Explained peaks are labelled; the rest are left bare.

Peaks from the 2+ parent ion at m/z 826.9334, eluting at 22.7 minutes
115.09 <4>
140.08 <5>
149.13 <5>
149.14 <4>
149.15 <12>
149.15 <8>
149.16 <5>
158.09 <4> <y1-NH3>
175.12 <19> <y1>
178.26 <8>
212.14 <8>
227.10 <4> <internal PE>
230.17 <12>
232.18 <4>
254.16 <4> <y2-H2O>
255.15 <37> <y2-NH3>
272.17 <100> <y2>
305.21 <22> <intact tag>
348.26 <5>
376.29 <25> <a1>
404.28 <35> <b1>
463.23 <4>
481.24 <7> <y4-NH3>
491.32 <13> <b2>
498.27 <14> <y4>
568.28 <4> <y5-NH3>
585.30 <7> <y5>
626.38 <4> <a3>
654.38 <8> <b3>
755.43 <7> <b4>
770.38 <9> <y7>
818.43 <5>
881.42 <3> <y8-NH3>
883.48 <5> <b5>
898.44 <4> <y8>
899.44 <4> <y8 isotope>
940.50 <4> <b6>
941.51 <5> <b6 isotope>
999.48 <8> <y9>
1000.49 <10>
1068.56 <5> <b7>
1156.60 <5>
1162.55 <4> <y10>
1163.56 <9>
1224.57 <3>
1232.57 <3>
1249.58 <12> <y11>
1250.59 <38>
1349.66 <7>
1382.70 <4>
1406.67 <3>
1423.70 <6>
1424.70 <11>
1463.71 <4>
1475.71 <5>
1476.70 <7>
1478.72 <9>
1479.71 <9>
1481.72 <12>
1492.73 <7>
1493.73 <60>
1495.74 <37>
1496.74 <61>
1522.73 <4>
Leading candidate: [TMTpro]-VSYTQGQSPEPR
ID confidence: very strong, 99%
Formula: C65[13C]7H114N18[15N]2O24; Theoretical neutral mass: 1651.8490 Da; Error: +1.9 ppm; Matched intensity: 48%; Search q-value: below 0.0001; Order taken from the database: P9-E10

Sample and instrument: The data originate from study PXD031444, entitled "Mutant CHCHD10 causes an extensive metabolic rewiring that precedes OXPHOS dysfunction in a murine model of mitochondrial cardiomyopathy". Taxonomy: Mus musculus. The sample: material: heart. The proteins underwent trypsin digestion. Fragmentation was carried out by HCD, with Orbitrap Fusion Lumos as the instrument.